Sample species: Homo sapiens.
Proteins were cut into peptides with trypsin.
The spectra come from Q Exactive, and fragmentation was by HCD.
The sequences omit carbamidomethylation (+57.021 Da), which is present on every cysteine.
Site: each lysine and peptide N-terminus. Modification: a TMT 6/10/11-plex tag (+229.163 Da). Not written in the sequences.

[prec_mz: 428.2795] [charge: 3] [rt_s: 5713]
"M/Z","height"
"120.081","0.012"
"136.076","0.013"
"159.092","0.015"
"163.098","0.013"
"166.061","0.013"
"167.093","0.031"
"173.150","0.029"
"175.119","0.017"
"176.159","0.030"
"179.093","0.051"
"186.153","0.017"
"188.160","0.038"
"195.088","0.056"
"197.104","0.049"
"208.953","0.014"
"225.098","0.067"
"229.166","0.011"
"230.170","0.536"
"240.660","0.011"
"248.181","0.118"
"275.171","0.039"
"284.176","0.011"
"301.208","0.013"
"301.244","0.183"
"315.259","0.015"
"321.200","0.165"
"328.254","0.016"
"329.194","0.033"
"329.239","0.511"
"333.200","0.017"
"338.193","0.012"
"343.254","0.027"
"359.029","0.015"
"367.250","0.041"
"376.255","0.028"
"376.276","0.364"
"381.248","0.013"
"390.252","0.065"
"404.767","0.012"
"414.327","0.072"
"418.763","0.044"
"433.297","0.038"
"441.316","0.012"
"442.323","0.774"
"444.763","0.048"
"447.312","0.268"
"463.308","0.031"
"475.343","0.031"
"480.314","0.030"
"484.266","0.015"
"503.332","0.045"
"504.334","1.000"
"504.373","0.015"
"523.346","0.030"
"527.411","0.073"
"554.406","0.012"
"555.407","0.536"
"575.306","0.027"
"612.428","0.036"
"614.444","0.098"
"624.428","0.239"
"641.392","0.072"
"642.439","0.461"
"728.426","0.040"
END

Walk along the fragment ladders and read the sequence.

Neutral mass 1281.817 Da (precursor m/z 428.2795, 3+).

y-ion series, C-terminus onward, starting at 19.018 (water plus a proton):
y1 376.276: +357.258 = K(+229.16)
y2 447.312: +71.036 = A
y3 504.334: +57.022 = G
y4 641.392: +137.058 = H
y5 728.426: +87.034 = S
Spacing between the final y ion and MH+: 554.40 = a gap of unknown composition

Beginning at a proton (1.007), read the b ions from the N-terminus:
b1 329.239: +328.232 = V with the terminal +229.16
b2 442.323: +113.084 = L/I
b3 555.407: +113.084 = L/I
b4 642.439: +87.032 = S

Matched peptide: VLLSHGAK. Calculated mass: 1281.817 Da. Telling L from I takes more than these masses.

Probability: 99%
Peak labels: {"376.276": "y1 +K", "447.312": "y2 +A", "504.334": "y3 +G", "641.392": "y4 +H", "321.200": "y4^2", "728.426": "y5 +S", "329.239": "b1 +V", "442.323": "b2 +L", "555.407": "b3 +L", "642.439": "b4 +S", "390.252": "b5^2 +H", "418.763": "b6^2 +G", "624.428": "b4-H2O", "381.248": "b5-H2O^2", "301.244": "a1", "414.327": "a2", "527.411": "a3", "614.444": "a4", "167.093": "internal-HG-CO", "195.088": "internal-HG", "197.104": "internal-SH-CO", "225.098": "internal-SH", "230.170": "cleaved tag"}